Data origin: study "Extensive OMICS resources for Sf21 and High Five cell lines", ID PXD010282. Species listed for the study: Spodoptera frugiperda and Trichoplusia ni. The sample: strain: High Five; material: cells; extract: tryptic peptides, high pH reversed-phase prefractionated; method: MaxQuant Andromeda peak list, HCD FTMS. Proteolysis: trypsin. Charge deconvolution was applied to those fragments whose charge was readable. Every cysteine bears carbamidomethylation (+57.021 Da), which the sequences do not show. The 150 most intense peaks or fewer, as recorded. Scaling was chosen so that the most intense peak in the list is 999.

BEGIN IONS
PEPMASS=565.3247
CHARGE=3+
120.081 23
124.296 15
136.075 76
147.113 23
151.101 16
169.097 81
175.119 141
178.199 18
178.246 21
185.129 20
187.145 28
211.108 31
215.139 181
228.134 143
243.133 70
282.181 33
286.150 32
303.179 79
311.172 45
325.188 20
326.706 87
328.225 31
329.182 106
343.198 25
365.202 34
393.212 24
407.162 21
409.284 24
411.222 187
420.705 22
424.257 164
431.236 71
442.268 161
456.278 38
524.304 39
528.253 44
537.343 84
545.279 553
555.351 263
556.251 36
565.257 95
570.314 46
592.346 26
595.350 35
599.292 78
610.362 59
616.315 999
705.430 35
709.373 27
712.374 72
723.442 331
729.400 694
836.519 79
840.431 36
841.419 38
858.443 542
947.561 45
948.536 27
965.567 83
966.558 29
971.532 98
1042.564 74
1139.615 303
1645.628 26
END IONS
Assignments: 175.119 is y1 +R | 303.179 is y2 +Q | 431.236 is y3 +Q | 545.279 is y4 +N | 616.315 is y5 +A | 729.400 is y6 +L | 365.202 is y6²⁺ | 858.443 is y7 +E | 971.532 is y8 +L | 1042.564 is y9 +A | 1139.615 is y10 +P | 570.314 is y10²⁺ | 228.134 is b2 +VQ | 329.182 is b3 +T | 442.268 is b4 +I | 555.351 is b5 +I | 723.442 is b7 +PA | 836.519 is b8 +L | 965.567 is b9 +E | 286.150 is y2-NH3 | 528.253 is y4-NH3 | 599.292 is y5-NH3 | 712.374 is y6-NH3 | 840.431 is y7-H2O | 841.419 is y7-NH3 | 211.108 is b2-NH3 | 311.172 is b3-H2O | 424.257 is b4-H2O | 537.343 is b5-H2O | 705.430 is b7-H2O | 947.561 is b9-H2O | 948.536 is b9-NH3 | 169.097 is int(PA) | 185.129 is int(AL) | 187.145 is int(TI-CO) | 215.139 is int(TI) | 243.133 is int(LE) | 282.181 is int(IPA) | 325.188 is int(QTI-H2O) | 328.225 is int(TII) | 343.198 is int(QTI) | 411.222 is int(PALE) | 456.278 is int(QTII) | 524.304 is int(PALEL)
Sequence: VQTIIPALELANQQR [0.99]
Share of listed intensity explained: 90%